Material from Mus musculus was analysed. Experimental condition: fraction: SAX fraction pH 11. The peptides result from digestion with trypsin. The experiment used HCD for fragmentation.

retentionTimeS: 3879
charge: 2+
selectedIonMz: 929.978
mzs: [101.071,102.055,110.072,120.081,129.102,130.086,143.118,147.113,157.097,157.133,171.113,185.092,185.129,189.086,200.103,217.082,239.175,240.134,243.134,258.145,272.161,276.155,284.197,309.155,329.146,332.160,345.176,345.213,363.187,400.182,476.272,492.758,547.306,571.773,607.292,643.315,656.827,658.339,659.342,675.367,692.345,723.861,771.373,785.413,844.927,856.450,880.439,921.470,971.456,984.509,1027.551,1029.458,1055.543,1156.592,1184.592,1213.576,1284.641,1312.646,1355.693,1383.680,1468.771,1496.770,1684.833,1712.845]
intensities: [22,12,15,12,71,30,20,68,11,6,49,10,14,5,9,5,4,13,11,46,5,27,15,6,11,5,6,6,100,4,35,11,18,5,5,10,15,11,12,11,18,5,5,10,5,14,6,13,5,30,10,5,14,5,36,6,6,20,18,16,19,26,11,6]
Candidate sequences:
1. VALEESRAQAEQALSEK	99%
Mods: none
Elemental formula: C77H131N23O30
Theoretical neutral mass: 1857.9432 Da
Matched intensity: 87%
Bond coverage: 15 of 16
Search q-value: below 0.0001
Neutral mass: 1857.941 Da
Annotation:
| m/z | ion |
|---|---|
| 101.071 | immonium Q |
| 102.055 | immonium E |
| 129.102 | y1-H2O |
| 130.086 | y1-NH3 |
| 143.118 | a2 |
| 147.113 | y1 |
| 157.133 | int AL-CO |
| 171.113 | b2 |
| 185.129 | int AL |
| 189.086 | int ES-CO |
| 200.103 | int AQ |
| 217.082 | int ES |
| 243.134 | int LE |
| 258.145 | y2-H2O |
| 272.161 | int ALS |
| 276.155 | y2 |
| 284.197 | b3 |
| 329.146 | int QAE |
| 345.176 | y3-H2O |
| 363.187 | y3 |
| 400.182 | int AQAE |
| 476.272 | y4 |
| 492.758 | b9^2+ |
| 547.306 | y5 |
| 656.827 | b12^2+ |
| 658.339 | y6-NH3 |
| 659.342 | y12^2+ |
| 675.367 | y6 |
| 692.345 | b13^2+ |
| 723.861 | y13^2+ |
| 785.413 | b7 |
| 844.927 | y15^2+ |
| 856.450 | b8 |
| 880.439 | y16^2+ |
| 921.470 | prec-NH3^2+ |
| 984.509 | b9 |
| 1027.551 | a10 |
| 1055.543 | b10 |
| 1156.592 | a11 |
| 1184.592 | b11 |
| 1312.646 | b12 |
| 1355.693 | a13 |
| 1383.680 | b13 |
| 1468.771 | a14 |
| 1496.770 | b14 |
| 1712.845 | b16 |